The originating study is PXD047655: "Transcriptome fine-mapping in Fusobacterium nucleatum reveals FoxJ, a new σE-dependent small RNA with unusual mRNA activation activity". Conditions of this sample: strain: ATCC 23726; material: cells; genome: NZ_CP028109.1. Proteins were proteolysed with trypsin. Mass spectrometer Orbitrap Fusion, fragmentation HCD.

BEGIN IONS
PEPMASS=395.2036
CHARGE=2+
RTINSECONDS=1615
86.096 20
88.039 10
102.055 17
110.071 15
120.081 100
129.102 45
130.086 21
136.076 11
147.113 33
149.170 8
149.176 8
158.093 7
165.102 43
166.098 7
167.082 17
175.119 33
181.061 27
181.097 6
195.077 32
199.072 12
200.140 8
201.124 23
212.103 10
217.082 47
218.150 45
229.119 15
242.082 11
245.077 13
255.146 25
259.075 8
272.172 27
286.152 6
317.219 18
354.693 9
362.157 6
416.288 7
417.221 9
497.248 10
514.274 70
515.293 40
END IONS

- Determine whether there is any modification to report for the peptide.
  The answer is no.

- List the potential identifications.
  - DEEVVAK - 99%

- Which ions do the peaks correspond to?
  147.113	y1
218.150	y2
317.219	y3
416.288	y4
245.077	b2
129.102	y1-18
130.086	y1-17
200.140	y2-18
201.124	y2-17
88.039	a1
217.082	a2
102.055	imm(E)